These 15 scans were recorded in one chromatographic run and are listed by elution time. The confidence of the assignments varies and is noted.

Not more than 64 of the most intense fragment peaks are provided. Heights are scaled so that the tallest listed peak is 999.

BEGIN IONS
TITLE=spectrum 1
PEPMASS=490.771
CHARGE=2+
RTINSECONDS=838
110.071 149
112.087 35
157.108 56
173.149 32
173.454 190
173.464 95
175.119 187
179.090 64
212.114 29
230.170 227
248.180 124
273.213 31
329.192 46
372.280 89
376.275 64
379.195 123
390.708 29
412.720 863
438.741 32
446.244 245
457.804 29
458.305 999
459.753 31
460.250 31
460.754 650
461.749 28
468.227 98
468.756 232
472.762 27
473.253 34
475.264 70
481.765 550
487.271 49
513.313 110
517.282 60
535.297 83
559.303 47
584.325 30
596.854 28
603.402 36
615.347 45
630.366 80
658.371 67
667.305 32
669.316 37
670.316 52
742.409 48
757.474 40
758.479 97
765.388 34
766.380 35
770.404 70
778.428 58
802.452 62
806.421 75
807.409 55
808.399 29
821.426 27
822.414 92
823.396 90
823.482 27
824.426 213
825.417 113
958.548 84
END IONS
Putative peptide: unassigned

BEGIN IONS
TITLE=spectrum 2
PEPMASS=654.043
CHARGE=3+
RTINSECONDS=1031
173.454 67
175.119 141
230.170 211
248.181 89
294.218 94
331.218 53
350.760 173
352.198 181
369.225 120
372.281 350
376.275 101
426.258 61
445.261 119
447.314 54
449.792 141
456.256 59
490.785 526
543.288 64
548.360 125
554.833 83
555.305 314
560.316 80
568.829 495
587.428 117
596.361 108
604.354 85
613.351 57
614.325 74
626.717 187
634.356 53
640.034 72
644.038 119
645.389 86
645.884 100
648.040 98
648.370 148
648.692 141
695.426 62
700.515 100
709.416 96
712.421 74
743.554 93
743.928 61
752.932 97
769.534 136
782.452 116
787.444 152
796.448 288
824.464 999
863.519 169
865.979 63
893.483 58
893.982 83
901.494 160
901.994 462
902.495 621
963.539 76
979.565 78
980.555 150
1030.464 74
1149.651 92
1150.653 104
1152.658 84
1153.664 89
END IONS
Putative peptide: [TMT6plex]-K[TMT6plex]LC[Trioxidation]ERPLASSPPR [probable]
Calculated monoisotopic mass: 1959.0977 Da; Backbone bonds with an ion: 10 of 12; Protein: A-kinase anchor protein 3 (AKAP3, O75969)
Annotated peaks:
175.119	y1
369.225	y3
456.256	y4
543.288	y5
614.325	y6
824.464	y8
555.305	y10++
587.428	b1
294.218	b1++
700.515	b2
350.760	b2++
426.258	b3++
980.555	b4
568.829	b5++
709.416	b8++
752.932	b9++
796.448	b10++
352.198	y3-NH3
560.316	b5-NH3++
743.928	b9-H2O++
787.444	b10-H2O++
648.040	precursor-H2O+++
648.370	precursor-NH3+++
230.170	cleaved tag

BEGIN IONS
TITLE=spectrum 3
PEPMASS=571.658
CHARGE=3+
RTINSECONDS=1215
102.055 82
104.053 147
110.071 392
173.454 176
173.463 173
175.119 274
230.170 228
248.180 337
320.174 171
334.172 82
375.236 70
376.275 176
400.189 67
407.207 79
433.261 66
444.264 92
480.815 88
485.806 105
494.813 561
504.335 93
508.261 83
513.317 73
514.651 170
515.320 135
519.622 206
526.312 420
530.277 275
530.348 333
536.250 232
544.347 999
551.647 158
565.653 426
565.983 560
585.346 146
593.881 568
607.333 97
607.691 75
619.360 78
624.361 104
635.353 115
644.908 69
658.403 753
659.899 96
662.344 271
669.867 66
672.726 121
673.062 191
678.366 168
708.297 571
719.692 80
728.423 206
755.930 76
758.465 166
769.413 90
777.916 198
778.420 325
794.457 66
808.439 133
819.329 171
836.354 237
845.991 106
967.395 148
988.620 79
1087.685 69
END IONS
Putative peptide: [TMT6plex]-VDK[TMT6plex]LDASESLR and a sodium ion in place of a proton (+21.982 Da), position not fixed by the fragments [outside chance]
Annotated peaks:
175.119	y1
375.236	y3
662.344	y6
635.353	y9++
444.264	b2
526.312	b5++
669.867	b8++
565.653	precursor-H2O+++
565.983	precursor-NH3+++
102.055	imm E
230.170	cleaved tag

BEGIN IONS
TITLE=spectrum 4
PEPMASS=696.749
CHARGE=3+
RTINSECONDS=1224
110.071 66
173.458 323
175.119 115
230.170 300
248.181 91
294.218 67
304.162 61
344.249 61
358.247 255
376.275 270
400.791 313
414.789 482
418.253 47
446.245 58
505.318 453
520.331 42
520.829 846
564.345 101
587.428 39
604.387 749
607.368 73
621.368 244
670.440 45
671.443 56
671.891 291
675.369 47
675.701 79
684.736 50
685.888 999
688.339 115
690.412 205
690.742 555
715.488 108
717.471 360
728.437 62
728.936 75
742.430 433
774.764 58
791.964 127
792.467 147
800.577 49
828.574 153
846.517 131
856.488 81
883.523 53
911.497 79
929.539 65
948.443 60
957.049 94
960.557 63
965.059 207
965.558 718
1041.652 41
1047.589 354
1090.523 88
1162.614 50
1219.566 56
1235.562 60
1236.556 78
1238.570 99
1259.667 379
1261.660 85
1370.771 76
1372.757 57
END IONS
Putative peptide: [TMT6plex]-K[TMT6plex]QLPDSNEIVEK[TMT6plex] selected as M+1 [secure]
Calculated monoisotopic mass: 2086.2243 Da; Backbone bonds with an ion: 11 of 11; Protein: Prostaglandin G/H synthase 2 (PTGS2, P35354)
Annotated peaks:
376.275	y1
505.318	y2
604.387	y3
717.471	y4
846.517	y5
960.557	y6
1047.589	y7
1162.614	y8
1259.667	y9
1372.757	y10
587.428	b1
294.218	b1++
715.488	b2
358.247	b2++
828.574	b3
414.789	b3++
520.829	b5++
564.345	b6++
621.368	b7++
1370.771	b8
685.888	b8++
742.430	b9++
791.964	b10++
856.488	b11++
800.577	a3
690.412	precursor-H2O+++
690.742	precursor-NH3+++
230.170	cleaved tag
792.467	b10++ iso1

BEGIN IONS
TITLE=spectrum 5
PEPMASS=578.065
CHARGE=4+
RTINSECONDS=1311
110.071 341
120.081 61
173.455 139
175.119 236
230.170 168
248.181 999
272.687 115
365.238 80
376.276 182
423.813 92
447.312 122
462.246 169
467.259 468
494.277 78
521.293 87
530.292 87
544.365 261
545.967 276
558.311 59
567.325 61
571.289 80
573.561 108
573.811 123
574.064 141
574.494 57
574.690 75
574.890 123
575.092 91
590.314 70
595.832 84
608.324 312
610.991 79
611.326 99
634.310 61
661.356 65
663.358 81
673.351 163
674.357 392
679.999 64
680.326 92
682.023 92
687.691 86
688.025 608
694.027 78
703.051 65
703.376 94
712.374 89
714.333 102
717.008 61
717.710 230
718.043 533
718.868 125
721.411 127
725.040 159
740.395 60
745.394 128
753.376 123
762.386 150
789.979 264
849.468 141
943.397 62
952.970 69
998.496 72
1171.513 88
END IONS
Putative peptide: [TMT6plex]-SGK[TMT6plex]DGVMGMN[Deamidated]SIEPAK[TMT6plex] [secure]
Calculated monoisotopic mass: 2308.2375 Da; Backbone bonds with an ion: 8 of 15; Protein: Solute carrier family 2, facilitated glucose transporter member 14 (SLC2A14, Q8TDB8)
Annotated peaks:
376.276	y1
447.312	y2
544.365	y3
272.687	y3++
567.325	b7++
595.832	b8++
661.356	b9++
718.868	b10++
762.386	b11++
753.376	b11-H2O++
573.561	precursor-H2O++++
573.811	precursor-NH3++++
230.170	cleaved tag
574.064	precursor-NH3++++ iso1

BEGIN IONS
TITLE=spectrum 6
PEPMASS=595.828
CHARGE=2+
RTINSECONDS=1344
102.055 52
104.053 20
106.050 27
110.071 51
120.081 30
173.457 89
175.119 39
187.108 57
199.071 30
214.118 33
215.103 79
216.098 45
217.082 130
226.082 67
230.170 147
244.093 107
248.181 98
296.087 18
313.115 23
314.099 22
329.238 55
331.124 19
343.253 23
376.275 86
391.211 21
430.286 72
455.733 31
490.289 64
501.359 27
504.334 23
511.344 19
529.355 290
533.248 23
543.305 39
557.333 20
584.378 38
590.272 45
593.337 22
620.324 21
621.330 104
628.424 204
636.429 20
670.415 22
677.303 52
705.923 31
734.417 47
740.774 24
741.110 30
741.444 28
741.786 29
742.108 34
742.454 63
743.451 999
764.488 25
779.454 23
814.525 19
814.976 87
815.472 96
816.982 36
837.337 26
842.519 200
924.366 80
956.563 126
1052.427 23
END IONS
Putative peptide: [TMT6plex]-VTVVDVNES [secure]
Calculated monoisotopic mass: 1189.6393 Da; Backbone bonds with an ion: 8 of 8; Protein: UDP-glucose 6-dehydrogenase (UGDH, O60701)
Annotated peaks:
106.050	y1
329.238	b1
430.286	b2
529.355	b3
628.424	b4
743.451	b5
842.519	b6
956.563	b7
217.082	y2-H2O
331.124	y3-H2O
511.344	b3-H2O
501.359	a3
814.525	a6
187.108	internal VD-CO
214.118	internal VN
215.103	internal VD
216.098	internal NE-CO
226.082	internal NE-H2O
244.093	internal NE
102.055	imm E
230.170	cleaved tag

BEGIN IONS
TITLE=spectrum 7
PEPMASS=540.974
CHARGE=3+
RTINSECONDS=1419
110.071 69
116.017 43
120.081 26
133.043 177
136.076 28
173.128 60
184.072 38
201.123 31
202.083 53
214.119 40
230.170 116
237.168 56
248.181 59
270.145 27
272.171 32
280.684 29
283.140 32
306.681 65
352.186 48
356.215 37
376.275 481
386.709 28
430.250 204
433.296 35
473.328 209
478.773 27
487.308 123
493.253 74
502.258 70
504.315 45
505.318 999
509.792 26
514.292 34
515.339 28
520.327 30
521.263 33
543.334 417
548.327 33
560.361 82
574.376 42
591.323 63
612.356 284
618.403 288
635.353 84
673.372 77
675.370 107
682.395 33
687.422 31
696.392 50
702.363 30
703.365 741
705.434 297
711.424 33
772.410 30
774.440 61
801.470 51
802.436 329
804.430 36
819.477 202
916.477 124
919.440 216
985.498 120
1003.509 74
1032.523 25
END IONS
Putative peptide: [TMT6plex]-AELC[Carbamidomethyl]VNSLEK[TMT6plex] [secure]
Calculated monoisotopic mass: 1619.8958 Da; Backbone bonds with an ion: 8 of 9; Protein: Pro-cathepsin H (CTSH, P09668)
Annotated peaks:
376.275	y1
505.318	y2
618.403	y3
705.434	y4
819.477	y5
430.250	b2
543.334	b3
703.365	b4
802.436	b5
916.477	b6
1003.509	b7
487.308	y2-H2O
687.422	y4-H2O
801.470	y5-H2O
985.498	b7-H2O
515.339	a3
675.370	a4
774.440	a5
173.128	internal SL-CO
184.072	internal NS-H2O
201.123	internal SL
202.083	internal NS
214.119	internal VN
133.043	imm C(cam)
230.170	cleaved tag

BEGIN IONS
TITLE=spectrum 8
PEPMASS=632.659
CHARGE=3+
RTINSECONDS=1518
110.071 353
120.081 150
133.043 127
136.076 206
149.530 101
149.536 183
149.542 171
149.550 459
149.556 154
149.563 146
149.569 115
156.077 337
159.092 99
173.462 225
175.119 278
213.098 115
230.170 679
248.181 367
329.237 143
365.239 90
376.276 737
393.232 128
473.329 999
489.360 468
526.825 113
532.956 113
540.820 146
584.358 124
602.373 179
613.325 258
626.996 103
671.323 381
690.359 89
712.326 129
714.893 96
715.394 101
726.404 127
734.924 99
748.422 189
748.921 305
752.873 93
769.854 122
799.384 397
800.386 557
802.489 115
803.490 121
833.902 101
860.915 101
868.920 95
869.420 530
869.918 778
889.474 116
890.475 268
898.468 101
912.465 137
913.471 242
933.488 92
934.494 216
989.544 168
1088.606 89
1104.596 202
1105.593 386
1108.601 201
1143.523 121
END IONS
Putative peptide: [TMT6plex]-YYDQIC[Carbamidomethyl]SIEPK[TMT6plex] + a sodium ion in place of a proton (+21.982 Da) (site open) [probable]
Protein: Programmed cell death 6-interacting protein (PDCD6IP, Q8WUM4)
Annotated peaks:
376.276	y1
473.329	y2
613.325	y8++
393.232	b1
671.323	b3
799.384	b4
912.465	b5
365.239	a1
133.043	imm C(cam)
136.076	imm Y
230.170	cleaved tag

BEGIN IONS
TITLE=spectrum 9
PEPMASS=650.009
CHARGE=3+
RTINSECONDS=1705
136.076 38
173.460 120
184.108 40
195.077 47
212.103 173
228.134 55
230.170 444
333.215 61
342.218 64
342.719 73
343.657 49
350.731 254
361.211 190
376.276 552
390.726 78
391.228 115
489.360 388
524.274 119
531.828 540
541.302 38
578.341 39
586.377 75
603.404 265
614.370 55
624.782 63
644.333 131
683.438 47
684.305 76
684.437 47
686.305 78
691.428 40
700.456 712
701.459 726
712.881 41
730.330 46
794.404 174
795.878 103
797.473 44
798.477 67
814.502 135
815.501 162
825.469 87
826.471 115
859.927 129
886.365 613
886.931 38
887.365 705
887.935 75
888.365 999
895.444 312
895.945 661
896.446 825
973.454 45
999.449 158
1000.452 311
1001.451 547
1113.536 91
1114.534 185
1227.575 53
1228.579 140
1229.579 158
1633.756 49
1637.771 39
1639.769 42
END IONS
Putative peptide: no peptide assigned

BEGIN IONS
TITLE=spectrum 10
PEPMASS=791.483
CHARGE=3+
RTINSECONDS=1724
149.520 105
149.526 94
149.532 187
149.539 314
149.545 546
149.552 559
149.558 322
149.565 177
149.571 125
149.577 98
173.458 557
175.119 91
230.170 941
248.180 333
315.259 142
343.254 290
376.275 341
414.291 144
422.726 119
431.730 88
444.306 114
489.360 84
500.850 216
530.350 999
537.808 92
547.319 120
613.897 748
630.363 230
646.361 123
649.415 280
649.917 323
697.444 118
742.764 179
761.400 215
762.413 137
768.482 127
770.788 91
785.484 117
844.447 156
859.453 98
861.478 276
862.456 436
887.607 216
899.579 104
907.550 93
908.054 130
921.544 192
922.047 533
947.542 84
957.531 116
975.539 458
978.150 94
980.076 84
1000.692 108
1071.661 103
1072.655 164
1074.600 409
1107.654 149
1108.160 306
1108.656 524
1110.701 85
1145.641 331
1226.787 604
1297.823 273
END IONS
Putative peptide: [TMT6plex]-LASEMTLVAPEIK[TMT6plex]PGK[TMT6plex] selected as M+1 [secure]
Calculated monoisotopic mass: 2370.4165 Da; Backbone bonds with an ion: 12 of 15; Protein: Hydrocephalus-inducing protein homolog (HYDIN, Q4G0P3)
Annotated peaks:
376.275	y1
530.350	y3
887.607	y4
444.306	y4++
1000.692	y5
500.850	y5++
1226.787	y7
613.897	y7++
1297.823	y8
649.415	y8++
343.254	b1
414.291	b2
630.363	b4
761.400	b5
862.456	b6
975.539	b7
1074.600	b8
1145.641	b9
921.544	b13++
844.447	b6-H2O
957.531	b7-H2O
315.259	a1
947.542	a7
697.444	internal PEIK[TMT6plex]
230.170	cleaved tag
649.917	y8++ iso1
922.047	b13++ iso1

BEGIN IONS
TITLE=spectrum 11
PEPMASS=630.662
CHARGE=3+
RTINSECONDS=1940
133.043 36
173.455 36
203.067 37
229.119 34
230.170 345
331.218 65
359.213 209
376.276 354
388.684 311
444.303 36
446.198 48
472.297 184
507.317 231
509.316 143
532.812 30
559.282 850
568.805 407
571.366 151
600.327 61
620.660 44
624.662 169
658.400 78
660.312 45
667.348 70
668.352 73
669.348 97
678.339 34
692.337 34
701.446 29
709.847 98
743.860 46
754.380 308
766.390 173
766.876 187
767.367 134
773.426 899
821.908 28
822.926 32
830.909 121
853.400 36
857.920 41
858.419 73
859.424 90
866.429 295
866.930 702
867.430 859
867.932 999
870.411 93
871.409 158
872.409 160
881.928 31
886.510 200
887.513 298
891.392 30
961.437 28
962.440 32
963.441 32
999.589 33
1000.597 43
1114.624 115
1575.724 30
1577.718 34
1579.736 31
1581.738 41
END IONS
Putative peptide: [TMT6plex]-EIVSDLIDSC[Carbamidomethyl]MK[TMT6plex] + a sodium ion in place of a proton (+21.982 Da) (site open) [probable]
Protein: A-kinase anchor protein 4 (AKAP4, Q5JQC9)
Annotated peaks:
376.276	y1
507.317	y2
667.348	y3
754.380	y4
891.392	y5
446.198	y5++
559.282	y7++
660.312	y9++
709.847	y10++
766.390	y11++
359.213	b1
472.297	b2
571.366	b3
658.400	b4
773.426	b5
886.510	b6
999.589	b7
331.218	a1
444.303	a2
624.662	precursor-H2O+++
133.043	imm C(cam)
230.170	cleaved tag

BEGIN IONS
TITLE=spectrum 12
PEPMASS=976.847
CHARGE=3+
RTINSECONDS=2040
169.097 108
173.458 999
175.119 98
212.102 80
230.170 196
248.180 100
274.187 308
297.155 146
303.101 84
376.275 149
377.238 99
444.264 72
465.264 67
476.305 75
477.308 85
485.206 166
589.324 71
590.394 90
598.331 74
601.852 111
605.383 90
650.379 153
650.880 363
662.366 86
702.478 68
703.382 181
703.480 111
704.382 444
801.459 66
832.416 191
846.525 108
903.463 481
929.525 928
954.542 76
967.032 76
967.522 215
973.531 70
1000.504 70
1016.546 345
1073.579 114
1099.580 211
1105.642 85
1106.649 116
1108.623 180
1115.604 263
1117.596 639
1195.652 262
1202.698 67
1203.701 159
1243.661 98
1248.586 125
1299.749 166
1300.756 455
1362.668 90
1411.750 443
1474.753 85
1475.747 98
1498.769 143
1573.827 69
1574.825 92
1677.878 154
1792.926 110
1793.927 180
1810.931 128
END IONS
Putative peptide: [TMT6plex]-TGSLDEALTPNTSPAQWPGITC[Carbamidomethyl]LIR selected as M+1 [secure]
Calculated monoisotopic mass: 2926.5061 Da; Backbone bonds with an ion: 10 of 24; Protein: DmX-like protein 1 (DMXL1, Q9Y485)
Annotated peaks:
175.119	y1
662.366	y5
929.525	y8
465.264	y8++
1115.604	y9
1243.661	y10
1411.750	y12
1810.931	y16
703.382	b5
903.463	b7
1016.546	b8
1117.596	b9
1792.926	y16-H2O
1099.580	b9-H2O
297.155	internal PAQ
230.170	cleaved tag
704.382	b5 iso1
1793.927	y16-H2O iso1

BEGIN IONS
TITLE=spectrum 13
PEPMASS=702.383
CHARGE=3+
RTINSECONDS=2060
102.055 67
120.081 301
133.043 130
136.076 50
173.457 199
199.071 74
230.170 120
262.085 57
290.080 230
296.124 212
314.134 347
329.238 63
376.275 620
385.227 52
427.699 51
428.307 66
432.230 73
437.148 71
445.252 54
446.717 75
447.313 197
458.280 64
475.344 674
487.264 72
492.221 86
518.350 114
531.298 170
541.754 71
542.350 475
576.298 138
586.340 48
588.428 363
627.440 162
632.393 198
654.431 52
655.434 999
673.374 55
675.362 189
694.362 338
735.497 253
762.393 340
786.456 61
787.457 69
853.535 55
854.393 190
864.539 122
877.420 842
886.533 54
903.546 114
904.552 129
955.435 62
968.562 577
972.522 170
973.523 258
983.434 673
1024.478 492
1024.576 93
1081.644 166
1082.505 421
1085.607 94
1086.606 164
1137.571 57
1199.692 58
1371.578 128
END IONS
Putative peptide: [TMT6plex]-VVNLPTDLFN[Deamidated]SVMNVGR [secure]
Calculated monoisotopic mass: 2104.1190 Da; Backbone bonds with an ion: 12 of 16
Annotated peaks:
445.252	y4
576.298	y5
675.362	y6
762.393	y7
877.420	y8
1137.571	y10
329.238	b1
428.307	b2
542.350	b3
655.434	b4
853.535	b6
968.562	b7
1081.644	b8
627.440	a4
296.124	internal PTD-H2O
314.134	internal PTD
120.081	imm F
230.170	cleaved tag

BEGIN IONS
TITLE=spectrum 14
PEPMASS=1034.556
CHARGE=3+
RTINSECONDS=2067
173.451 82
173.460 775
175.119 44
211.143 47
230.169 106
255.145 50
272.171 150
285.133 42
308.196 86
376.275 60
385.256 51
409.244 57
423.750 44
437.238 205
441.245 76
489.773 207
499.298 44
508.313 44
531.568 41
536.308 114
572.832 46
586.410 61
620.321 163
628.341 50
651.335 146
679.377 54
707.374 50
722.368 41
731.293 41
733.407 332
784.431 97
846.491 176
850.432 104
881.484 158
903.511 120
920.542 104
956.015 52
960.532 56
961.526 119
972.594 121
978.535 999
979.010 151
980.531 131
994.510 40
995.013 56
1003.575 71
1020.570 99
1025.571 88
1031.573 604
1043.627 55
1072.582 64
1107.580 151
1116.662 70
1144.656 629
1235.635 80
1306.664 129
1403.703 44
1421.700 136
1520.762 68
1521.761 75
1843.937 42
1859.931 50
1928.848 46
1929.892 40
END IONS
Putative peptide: [TMT6plex]-NFEILGQLPPLEVDAQEPPGVENIPR selected as M+1 [secure]
Calculated monoisotopic mass: 3099.6444 Da; Backbone bonds with an ion: 20 of 25; Protein: Ciliary microtubule inner protein 2A (CIMIP2A, Q6J272)
Annotated peaks:
175.119	y1
272.171	y2
385.256	y3
499.298	y4
628.341	y5
784.431	y7
881.484	y8
441.245	y8++
978.535	y9
489.773	y9++
1107.580	y10
1235.635	y11
1306.664	y12
1421.700	y13
1520.762	y14
1859.931	y17
979.010	y18++
620.321	b3
733.407	b4
846.491	b5
903.511	b6
1031.573	b7
1144.656	b8
255.145	y2-NH3
960.532	y9-H2O
1003.575	a7
1116.662	a8
211.143	internal LP
308.196	internal LPP
437.238	internal PPLE
536.308	internal PPLEV
651.335	internal PPLEVD
230.169	cleaved tag
1521.761	y14 iso1

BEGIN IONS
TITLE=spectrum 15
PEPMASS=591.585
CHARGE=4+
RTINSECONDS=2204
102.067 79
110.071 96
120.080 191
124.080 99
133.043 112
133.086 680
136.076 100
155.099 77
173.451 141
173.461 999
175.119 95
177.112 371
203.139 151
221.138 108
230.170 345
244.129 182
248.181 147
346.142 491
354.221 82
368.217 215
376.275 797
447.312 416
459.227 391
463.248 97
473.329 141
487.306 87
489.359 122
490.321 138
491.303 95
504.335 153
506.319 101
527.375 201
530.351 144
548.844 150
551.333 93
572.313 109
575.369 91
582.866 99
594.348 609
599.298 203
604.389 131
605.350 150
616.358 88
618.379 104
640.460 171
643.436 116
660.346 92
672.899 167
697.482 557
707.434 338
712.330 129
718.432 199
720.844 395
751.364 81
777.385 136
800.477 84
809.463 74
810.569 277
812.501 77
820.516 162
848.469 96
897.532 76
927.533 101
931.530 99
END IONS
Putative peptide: [TMT6plex]-ILAIGLINEALDEGDAQK[TMT6plex] + a sodium ion in place of a proton (+21.982 Da) (site open) [probable]
Protein: Ras GTPase-activating-like protein IQGAP1 (IQGAP1, P46940)
Annotated peaks:
376.275	y1
504.335	y2
575.369	y3
599.298	y9++
720.844	y11++
777.385	y12++
527.375	b3
640.460	b4
697.482	b5
810.569	b6
487.306	y2-NH3
712.330	y11-NH3++
230.170	cleaved tag

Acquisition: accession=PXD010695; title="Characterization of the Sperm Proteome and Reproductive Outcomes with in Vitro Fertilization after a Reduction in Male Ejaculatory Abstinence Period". The sample is from Homo sapiens. Recorded for this sample: material: sperm from semen; clinical group: normal. The enzyme used for digestion was trypsin. Instrument used: Orbitrap Fusion. Fragmentation used: HCD.